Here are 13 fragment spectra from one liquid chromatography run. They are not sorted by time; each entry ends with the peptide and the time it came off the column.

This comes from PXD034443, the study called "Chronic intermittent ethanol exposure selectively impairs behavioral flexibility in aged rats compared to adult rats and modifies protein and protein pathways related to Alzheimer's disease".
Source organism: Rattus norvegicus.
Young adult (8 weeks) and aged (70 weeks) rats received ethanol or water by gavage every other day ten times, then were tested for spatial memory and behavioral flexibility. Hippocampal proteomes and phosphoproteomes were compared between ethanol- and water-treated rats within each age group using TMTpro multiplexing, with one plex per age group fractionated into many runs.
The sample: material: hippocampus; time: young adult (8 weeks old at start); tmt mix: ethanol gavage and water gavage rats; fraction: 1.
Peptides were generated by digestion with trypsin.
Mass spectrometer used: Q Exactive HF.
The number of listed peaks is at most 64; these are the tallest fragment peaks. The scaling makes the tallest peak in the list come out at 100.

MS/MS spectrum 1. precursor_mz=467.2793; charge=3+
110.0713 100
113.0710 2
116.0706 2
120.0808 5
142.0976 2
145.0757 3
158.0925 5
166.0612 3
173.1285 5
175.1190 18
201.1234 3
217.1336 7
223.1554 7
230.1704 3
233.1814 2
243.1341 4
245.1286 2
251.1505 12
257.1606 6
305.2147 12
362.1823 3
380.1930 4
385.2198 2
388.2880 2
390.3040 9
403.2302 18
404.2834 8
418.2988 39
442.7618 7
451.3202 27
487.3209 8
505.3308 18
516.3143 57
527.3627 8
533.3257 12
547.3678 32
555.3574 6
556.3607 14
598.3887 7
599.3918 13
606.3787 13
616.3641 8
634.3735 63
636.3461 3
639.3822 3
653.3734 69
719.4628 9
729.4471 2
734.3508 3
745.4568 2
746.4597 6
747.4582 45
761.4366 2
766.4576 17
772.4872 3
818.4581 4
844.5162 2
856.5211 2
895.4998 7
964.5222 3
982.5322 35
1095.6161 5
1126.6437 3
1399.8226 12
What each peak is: 110.0713: immonium H | 158.0925: y1-NH3 | 175.1190: y1 | 223.1554: internal-LH-CO | 243.1341: internal-EL | 251.1505: internal-LH | 257.1606: y2-NH3 | 305.2147: intact tag | 362.1823: internal-ELH-H2O | 380.1930: internal-ELH | 385.2198: y3-H2O | 390.3040: a1 | 403.2302: y3 | 418.2988: b1 | 442.7618: b5^2+ | 487.3209: b2-H2O | 505.3308: b2 | 516.3143: y4 | 606.3787: a3 | 616.3641: b3-H2O | 634.3735: b3 | 636.3461: y5-NH3 | 653.3734: y5 | 719.4628: a4 | 729.4471: b4-H2O | 747.4582: b4 | 766.4576: y6 | 895.4998: y7 | 964.5222: y8-H2O | 982.5322: y8 | 1126.6437: b7 | 1399.8226: prec
Matches:
- [+304.2071]-LSELHLEVR | very high, 99%
Recorded at 68.5 min

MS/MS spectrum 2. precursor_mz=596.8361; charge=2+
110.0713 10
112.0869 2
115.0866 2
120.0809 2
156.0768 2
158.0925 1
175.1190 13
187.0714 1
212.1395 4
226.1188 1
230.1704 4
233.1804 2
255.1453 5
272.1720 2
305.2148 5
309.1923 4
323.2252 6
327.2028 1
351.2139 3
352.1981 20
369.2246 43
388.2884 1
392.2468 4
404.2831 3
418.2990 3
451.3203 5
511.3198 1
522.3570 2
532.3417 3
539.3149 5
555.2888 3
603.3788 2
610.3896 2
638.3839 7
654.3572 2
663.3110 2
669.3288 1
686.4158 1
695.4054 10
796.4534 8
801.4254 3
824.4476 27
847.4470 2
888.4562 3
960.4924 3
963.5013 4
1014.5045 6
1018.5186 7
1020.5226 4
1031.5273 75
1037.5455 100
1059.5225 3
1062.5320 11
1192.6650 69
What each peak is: 112.0869: immonium R-NH3 | 120.0809: immonium F | 158.0925: y1-NH3 | 175.1190: y1 | 255.1453: y2-NH3 | 272.1720: y2 | 305.2148: intact tag | 351.2139: y3-H2O | 352.1981: y3-NH3 | 369.2246: y3 | 392.2468: b1 | 511.3198: a2 | 539.3149: b2 | 555.2888: y5 | 610.3896: a3 | 638.3839: b3 | 654.3572: y6 | 695.4054: b4 | 796.4534: a5 | 801.4254: y7 | 824.4476: b5 | 1192.6650: prec
Matches:
- [+304.2071]-SFVGEPPR | very high, 99%
Recorded at 49.8 min

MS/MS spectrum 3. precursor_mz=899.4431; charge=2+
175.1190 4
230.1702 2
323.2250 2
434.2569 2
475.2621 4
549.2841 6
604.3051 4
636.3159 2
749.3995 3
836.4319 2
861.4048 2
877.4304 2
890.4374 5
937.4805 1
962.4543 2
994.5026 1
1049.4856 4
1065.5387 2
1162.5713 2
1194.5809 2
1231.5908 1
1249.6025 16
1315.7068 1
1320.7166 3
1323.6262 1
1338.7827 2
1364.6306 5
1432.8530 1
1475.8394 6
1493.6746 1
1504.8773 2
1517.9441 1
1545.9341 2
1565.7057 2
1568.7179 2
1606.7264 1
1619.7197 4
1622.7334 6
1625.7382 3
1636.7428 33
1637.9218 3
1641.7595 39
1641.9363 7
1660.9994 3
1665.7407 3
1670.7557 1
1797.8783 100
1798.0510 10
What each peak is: 175.1190: y1 | 434.2569: b1 | 475.2621: y4 | 549.2841: b2 | 604.3051: y5 | 636.3159: b3 | 749.3995: b4 | 836.4319: b5 | 861.4048: y8 | 890.4374: prec-H2O^2+ | 937.4805: b6 | 962.4543: y9 | 994.5026: b7 | 1049.4856: y10 | 1065.5387: b8 | 1162.5713: y11 | 1194.5809: b9 | 1231.5908: y12-H2O | 1249.6025: y12 | 1323.6262: b10 | 1364.6306: y13 | 1606.7264: b13-NH3 | 1797.8783: prec
Matches:
- [+304.2071]-EDSLSTGAEENSVR | very high, 99%
Recorded at 43.7 min

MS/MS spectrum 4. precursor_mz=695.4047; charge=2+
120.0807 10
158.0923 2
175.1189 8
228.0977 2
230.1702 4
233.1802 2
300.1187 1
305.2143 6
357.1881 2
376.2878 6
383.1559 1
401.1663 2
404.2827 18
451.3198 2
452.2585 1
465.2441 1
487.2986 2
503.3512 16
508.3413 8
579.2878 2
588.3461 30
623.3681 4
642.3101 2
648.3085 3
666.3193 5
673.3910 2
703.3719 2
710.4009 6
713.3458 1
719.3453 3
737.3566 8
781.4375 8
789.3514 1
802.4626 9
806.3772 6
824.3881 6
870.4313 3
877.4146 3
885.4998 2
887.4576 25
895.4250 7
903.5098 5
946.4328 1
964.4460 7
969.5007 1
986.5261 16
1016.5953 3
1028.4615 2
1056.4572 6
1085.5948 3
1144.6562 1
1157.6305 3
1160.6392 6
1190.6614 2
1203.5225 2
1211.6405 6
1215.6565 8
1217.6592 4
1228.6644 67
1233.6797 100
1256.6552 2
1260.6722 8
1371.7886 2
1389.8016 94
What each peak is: 158.0923: y1-NH3 | 175.1189: y1 | 300.1187: internal-PSD | 305.2143: intact tag | 357.1881: y3-NH3 | 376.2878: a1 | 401.1663: internal-PSDT | 404.2827: b1 | 487.2986: y4 | 503.3512: b2 | 588.3461: y5 | 642.3101: internal-PSDTLQ | 703.3719: y6 | 802.4626: b5 | 870.4313: y8-NH3 | 885.4998: b6-H2O | 887.4576: y8 | 903.5098: b6 | 969.5007: y9-NH3 | 986.5261: y9 | 1016.5953: b7 | 1144.6562: b8 | 1389.8016: prec
Matches:
- [+304.2071]-VVPSDTLQAR | very high, 99%
Recorded at 57.3 min

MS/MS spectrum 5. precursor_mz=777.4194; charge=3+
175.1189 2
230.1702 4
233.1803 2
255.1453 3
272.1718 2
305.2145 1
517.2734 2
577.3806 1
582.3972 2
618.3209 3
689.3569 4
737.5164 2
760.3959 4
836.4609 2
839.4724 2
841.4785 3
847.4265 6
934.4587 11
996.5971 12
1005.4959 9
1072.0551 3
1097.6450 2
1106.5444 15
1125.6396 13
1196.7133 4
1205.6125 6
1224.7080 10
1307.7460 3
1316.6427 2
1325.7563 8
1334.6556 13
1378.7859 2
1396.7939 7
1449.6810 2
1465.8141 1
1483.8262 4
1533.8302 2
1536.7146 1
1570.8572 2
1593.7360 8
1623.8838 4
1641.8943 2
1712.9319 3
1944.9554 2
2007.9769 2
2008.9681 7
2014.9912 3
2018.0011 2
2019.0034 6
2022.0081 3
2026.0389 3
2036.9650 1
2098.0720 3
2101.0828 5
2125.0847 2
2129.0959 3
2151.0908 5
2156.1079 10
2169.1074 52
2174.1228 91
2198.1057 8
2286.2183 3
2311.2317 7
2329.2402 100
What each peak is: 175.1189: y1 | 255.1453: y2-NH3 | 272.1718: y2 | 305.2145: intact tag | 517.2734: y5 | 618.3209: y6 | 689.3569: y7 | 737.5164: b1 | 760.3959: y8 | 847.4265: y9 | 934.4587: y10 | 996.5971: b4 | 1005.4959: y11 | 1097.6450: a5 | 1106.5444: y12 | 1125.6396: b5 | 1196.7133: a6 | 1205.6125: y13 | 1224.7080: b6 | 1307.7460: b7-H2O | 1316.6427: y14-H2O | 1325.7563: b7 | 1334.6556: y14 | 1378.7859: b8-H2O | 1396.7939: b8 | 1449.6810: y15 | 1465.8141: b9-H2O | 1483.8262: b9 | 1536.7146: y16 | 1570.8572: b10 | 1593.7360: y17 | 1623.8838: b11-H2O | 1641.8943: b11 | 1712.9319: b12
Matches:
- [+304.2071]-K[+304.2071]GSDEVTASSAATGTSPR | very high, 99%
Recorded at 37.1 min

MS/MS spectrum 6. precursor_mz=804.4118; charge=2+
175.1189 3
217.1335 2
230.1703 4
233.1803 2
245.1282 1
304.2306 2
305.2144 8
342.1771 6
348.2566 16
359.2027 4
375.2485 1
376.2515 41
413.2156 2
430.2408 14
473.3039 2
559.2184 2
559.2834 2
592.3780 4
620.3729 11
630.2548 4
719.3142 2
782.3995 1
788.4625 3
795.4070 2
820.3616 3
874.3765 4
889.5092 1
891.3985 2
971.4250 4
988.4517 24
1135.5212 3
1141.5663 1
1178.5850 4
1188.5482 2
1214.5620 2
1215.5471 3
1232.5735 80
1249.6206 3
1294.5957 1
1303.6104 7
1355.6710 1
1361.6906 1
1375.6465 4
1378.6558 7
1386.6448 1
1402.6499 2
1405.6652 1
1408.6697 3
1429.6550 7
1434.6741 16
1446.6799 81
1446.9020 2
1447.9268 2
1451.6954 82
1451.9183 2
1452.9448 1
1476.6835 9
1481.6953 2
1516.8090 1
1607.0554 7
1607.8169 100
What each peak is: 175.1189: y1 | 305.2144: intact tag | 342.1771: y3-NH3 | 348.2566: a1 | 359.2027: y3 | 376.2515: b1 | 413.2156: y4-NH3 | 430.2408: y4 | 473.3039: b2 | 559.2184: internal-PATC[+57.0215]E | 559.2834: y5 | 592.3780: a3 | 620.3729: b3 | 630.2548: internal-PATC[+57.0215]EA | 719.3142: y6 | 788.4625: b5 | 795.4070: prec-H2O^2+ | 820.3616: y7 | 874.3765: y8-NH3 | 889.5092: b6 | 891.3985: y8 | 971.4250: y9-NH3 | 988.4517: y9 | 1135.5212: y10 | 1178.5850: b8 | 1214.5620: y11-H2O | 1215.5471: y11-NH3 | 1232.5735: y11 | 1249.6206: b9 | 1607.8169: prec
Matches:
- [+304.2071]-APFPATC[+57.0215]EAPSR | very high, 99%
Recorded at 56.9 min

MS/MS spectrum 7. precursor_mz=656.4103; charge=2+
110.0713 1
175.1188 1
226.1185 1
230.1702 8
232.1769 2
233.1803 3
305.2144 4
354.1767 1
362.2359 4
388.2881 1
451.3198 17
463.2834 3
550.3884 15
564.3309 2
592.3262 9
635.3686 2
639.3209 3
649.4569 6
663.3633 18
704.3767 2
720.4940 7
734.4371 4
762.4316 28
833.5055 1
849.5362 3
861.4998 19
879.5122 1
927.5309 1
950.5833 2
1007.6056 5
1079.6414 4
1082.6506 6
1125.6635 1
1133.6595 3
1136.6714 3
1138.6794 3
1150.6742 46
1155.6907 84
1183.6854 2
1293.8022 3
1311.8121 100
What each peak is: 305.2144: intact tag | 362.2359: b1 | 451.3198: y1 | 463.2834: b2 | 550.3884: y2 | 564.3309: a3 | 592.3262: b3 | 635.3686: a4 | 649.4569: y3 | 663.3633: b4 | 720.4940: y4 | 734.4371: a5 | 762.4316: b5 | 833.5055: a6 | 849.5362: y5 | 861.4998: b6 | 950.5833: y6 | 1311.8121: prec
Matches:
- [+304.2071]-GTEAVVK[+304.2071] | very high, 99%
Recorded at 46.3 min

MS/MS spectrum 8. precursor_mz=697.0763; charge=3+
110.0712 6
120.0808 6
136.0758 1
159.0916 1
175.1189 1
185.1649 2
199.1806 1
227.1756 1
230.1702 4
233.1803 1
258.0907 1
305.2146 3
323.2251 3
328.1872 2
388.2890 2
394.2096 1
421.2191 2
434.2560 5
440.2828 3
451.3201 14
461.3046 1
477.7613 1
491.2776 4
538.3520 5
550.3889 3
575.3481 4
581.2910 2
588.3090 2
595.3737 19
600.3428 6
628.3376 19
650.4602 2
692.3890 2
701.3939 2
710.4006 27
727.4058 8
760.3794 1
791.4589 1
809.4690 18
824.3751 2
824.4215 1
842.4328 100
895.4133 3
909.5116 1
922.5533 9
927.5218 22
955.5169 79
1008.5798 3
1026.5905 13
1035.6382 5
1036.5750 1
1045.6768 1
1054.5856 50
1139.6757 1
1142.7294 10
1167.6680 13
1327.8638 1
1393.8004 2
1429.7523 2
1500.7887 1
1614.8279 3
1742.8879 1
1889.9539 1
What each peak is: 110.0712: immonium H | 199.1806: internal-LL-CO | 227.1756: internal-LL | 305.2146: intact tag | 328.1872: internal-VDL | 434.2560: b1 | 451.3201: y1 | 491.2776: b2 | 538.3520: y2 | 595.3737: y3 | 600.3428: a3 | 628.3376: b3 | 692.3890: y4-H2O | 710.4006: y4 | 727.4058: b4 | 791.4589: y5-H2O | 809.4690: y5 | 824.4215: b5-H2O | 842.4328: b5 | 922.5533: y6 | 927.5218: a6 | 955.5169: b6 | 1026.5905: a7 | 1035.6382: y7 | 1036.5750: b7-H2O | 1054.5856: b7 | 1139.6757: a8 | 1167.6680: b8
Matches:
- [+304.2071]-EGHVDLVLLVDGSK[+304.2071] | very high, 99%
Recorded at 86.4 min

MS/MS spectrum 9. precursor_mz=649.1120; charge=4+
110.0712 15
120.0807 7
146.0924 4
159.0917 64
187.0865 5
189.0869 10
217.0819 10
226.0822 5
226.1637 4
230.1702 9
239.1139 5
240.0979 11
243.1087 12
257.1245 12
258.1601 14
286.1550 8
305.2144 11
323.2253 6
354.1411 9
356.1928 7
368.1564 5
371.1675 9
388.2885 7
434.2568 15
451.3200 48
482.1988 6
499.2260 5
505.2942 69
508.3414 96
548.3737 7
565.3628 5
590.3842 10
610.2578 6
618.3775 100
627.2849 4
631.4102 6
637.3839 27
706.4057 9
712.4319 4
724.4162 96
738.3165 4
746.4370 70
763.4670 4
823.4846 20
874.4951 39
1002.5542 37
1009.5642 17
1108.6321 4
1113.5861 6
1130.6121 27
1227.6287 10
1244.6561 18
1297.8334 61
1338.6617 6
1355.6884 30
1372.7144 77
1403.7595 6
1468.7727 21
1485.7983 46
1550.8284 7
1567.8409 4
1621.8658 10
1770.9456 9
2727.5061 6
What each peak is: 159.0917: immonium W | 189.0869: internal-SE-CO | 217.0819: internal-SE | 226.1637: y1^2+ | 243.1087: internal-QN | 257.1245: internal-QQ | 258.1601: internal-VW-CO | 286.1550: internal-VW | 305.2144: intact tag | 356.1928: internal-NQL | 371.1675: internal-QQN | 434.2568: b1 | 451.3200: y1 | 499.2260: internal-QQQN | 505.2942: b2 | 508.3414: y2 | 590.3842: a3 | 618.3775: b3 | 637.3839: y3 | 706.4057: y4-H2O | 724.4162: y4 | 746.4370: b4 | 823.4846: y5 | 874.4951: b5 | 1002.5542: b6 | 1009.5642: y6 | 1108.6321: y7 | 1113.5861: b7-NH3 | 1130.6121: b7 | 1227.6287: b8-NH3 | 1244.6561: b8 | 1355.6884: b9-NH3 | 1372.7144: b9 | 1468.7727: b10-NH3 | 1485.7983: b10 | 1567.8409: b11-NH3 | 1770.9456: b12
Matches:
- [+304.2071]-EAIQQQQNQLVWVSEGK[+304.2071] | very high, 99%
Recorded at 83.2 min

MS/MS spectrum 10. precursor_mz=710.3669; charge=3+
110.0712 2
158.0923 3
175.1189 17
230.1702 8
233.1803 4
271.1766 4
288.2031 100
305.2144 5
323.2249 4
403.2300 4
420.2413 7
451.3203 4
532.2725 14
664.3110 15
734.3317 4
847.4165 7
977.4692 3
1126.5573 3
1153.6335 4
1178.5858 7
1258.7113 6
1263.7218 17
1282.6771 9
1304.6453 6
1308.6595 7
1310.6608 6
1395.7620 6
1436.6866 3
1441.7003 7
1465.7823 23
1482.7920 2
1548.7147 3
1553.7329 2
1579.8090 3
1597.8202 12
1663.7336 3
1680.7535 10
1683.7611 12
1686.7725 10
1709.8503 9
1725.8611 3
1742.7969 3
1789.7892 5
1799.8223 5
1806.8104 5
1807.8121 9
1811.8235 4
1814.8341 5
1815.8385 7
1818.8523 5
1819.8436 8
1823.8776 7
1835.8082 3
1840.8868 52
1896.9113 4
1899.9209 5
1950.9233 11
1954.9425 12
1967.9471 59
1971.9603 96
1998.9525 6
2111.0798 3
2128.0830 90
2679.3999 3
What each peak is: 158.0923: y1-NH3 | 175.1189: y1 | 271.1766: y2-NH3 | 288.2031: y2 | 305.2144: intact tag | 403.2300: y3 | 420.2413: b1 | 532.2725: y4 | 664.3110: b3 | 734.3317: y6 | 847.4165: y7 | 1153.6335: b5 | 1282.6771: b6 | 1395.7620: b7 | 1465.7823: y10 | 1482.7920: b8 | 1579.8090: b9-H2O | 1597.8202: b9 | 1709.8503: y12 | 1823.8776: b11-H2O
Matches:
- [+304.2071]-DEDGK[+304.2071]ELSDEDIR | very high, 99%
Recorded at 49.2 min

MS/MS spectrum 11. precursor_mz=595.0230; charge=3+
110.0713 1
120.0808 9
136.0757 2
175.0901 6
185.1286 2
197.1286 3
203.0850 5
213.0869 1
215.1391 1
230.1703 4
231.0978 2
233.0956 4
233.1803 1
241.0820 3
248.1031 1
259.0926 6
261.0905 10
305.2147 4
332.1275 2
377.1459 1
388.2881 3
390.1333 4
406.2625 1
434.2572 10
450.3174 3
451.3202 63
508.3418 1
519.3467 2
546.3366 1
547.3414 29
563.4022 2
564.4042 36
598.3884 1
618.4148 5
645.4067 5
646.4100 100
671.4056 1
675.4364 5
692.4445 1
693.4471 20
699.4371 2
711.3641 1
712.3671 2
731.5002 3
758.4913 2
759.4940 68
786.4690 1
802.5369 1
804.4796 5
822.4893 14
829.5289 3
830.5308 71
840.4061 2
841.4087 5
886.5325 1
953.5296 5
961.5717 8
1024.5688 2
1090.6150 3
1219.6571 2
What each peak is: 175.0901: internal-AM-CO | 185.1286: internal-IA | 203.0850: internal-AM | 231.0978: internal-EE-CO | 233.0956: internal-ME-CO | 241.0820: internal-EE-H2O | 259.0926: internal-EE | 261.0905: internal-ME | 305.2147: intact tag | 332.1275: internal-AME | 390.1333: internal-MEE | 406.2625: a1 | 434.2572: b1 | 451.3202: y1 | 519.3467: a2 | 547.3414: b2 | 564.4042: y2 | 618.4148: a3 | 646.4100: b3 | 675.4364: y3-H2O | 693.4471: y3 | 731.5002: a4 | 759.4940: b4 | 802.5369: a5 | 804.4796: y4-H2O | 822.4893: y4 | 830.5308: b5 | 953.5296: y5 | 961.5717: b6 | 1024.5688: y6 | 1090.6150: b7 | 1219.6571: b8
Matches:
- [+304.2071]-ELVIAMEELK[+304.2071] | very high, 99%
Recorded at 100.8 min

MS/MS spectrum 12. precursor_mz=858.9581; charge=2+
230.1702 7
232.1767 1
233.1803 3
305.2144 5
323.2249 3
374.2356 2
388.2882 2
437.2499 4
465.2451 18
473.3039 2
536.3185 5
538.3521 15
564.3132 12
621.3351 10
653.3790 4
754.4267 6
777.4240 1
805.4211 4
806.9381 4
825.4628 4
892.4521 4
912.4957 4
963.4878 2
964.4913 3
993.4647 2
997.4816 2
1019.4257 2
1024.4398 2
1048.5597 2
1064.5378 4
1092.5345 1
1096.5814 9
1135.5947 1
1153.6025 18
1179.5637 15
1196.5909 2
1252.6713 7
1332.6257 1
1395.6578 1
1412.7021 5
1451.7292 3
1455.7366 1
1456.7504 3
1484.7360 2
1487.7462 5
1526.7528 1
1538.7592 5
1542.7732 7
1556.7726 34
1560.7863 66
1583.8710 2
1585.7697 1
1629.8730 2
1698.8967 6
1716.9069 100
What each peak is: 305.2144: intact tag | 437.2499: a1 | 465.2451: b1 | 536.3185: a2 | 538.3521: y2 | 564.3132: b2 | 621.3351: b3 | 653.3790: y3 | 754.4267: y4 | 777.4240: a5 | 805.4211: b5 | 825.4628: y5 | 892.4521: b6 | 912.4957: y6 | 963.4878: b7 | 1064.5378: b8 | 1096.5814: y8 | 1135.5947: y9-H2O | 1153.6025: y9 | 1179.5637: b9 | 1252.6713: y10 | 1716.9069: prec
Matches:
- [+304.2071]-C[+57.0215]VGPSSATDK[+304.2071]S | very high, 99%
Recorded at 42.6 min

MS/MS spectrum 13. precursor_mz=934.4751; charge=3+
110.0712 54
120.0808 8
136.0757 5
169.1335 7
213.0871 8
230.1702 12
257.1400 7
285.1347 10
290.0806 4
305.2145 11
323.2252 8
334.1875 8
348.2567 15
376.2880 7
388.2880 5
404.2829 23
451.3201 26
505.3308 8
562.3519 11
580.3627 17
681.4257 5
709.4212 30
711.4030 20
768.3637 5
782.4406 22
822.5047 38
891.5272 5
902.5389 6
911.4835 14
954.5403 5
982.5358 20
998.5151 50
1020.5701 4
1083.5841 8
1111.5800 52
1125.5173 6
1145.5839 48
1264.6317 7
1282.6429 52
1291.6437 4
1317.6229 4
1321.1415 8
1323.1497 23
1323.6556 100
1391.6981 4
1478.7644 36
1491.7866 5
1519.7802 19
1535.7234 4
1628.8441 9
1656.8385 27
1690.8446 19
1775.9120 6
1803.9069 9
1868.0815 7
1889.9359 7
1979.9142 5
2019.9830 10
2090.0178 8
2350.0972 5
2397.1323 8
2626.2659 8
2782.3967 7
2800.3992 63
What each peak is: 110.0712: immonium H | 120.0808: immonium F | 213.0871: internal-PD | 257.1400: internal-HF-CO | 285.1347: internal-HF | 290.0806: internal-C[+57.0215]E | 305.2145: intact tag | 334.1875: internal-PVH | 376.2880: a1 | 404.2829: b1 | 451.3201: y1 | 505.3308: b2 | 562.3519: b3 | 580.3627: y2 | 681.4257: a4 | 709.4212: b4 | 711.4030: y3 | 782.4406: y4 | 822.5047: b5 | 911.4835: y5 | 954.5403: a6 | 982.5358: b6 | 998.5151: y6 | 1083.5841: a7 | 1111.5800: b7 | 1145.5839: y7 | 1264.6317: y8-H2O | 1282.6429: y8 | 1323.6556: b9 | 1478.7644: y10 | 1491.7866: a11 | 1519.7802: b11 | 1628.8441: a12 | 1656.8385: b12 | 1690.8446: y12 | 1775.9120: a13 | 1803.9069: b13 | 1979.9142: y14 | 2019.9830: b15
Matches:
- [+304.2071]-VTGFLC[+57.0215]EPDPVHFSEAMEK[+304.2071] | very high, 99%
Recorded at 93.8 min